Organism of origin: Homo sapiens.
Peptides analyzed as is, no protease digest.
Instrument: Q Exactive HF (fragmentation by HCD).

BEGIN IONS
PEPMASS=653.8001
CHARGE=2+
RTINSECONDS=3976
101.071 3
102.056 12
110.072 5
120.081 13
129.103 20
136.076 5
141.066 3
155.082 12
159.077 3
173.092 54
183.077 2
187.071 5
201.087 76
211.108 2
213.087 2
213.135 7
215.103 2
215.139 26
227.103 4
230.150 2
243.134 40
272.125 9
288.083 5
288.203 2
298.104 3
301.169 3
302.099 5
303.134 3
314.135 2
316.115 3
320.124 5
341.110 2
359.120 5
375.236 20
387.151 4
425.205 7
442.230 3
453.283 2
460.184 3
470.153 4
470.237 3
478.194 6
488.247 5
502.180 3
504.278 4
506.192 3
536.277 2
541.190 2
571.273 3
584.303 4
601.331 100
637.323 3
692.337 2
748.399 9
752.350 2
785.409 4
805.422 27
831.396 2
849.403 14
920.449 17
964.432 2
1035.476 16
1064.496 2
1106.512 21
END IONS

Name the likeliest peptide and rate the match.
AEADDGFPESRL [confident, 99%]

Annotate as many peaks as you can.
601.331 = y5, 201.087 = b2, 173.092 = a2, 805.422 = y7, 1106.512 = y10, 375.236 = y3, 920.449 = y8, 1035.476 = y9, 120.081 = F immonium, 102.056 = E immonium, 272.125 = b3, 748.399 = y6, 302.099 = internal ADD, 187.071 = internal AD, 288.083 = internal DDG, 320.124 = internal DGF, 359.120 = internal ADDG, 584.303 = y5-NH3, 387.151 = b4, 227.103 = internal PE, 504.278 = y4, 298.104 = internal EAD-H2O, 159.077 = internal AD-CO, 470.237 = internal PESR, 502.180 = b5, 316.115 = internal EAD, 314.135 = internal PES, 288.203 = y2, 183.077 = b2-H2O, 541.190 = b6-H2O
Another precursor seems to contribute: IEVDPDTKEM[Oxidation]L, charge 2, m/z 653.32; its peaks: 243.134 = b2, 536.277 = y4, 637.323 = y5, 752.350 = y6, 849.403 = y7, 964.432 = y8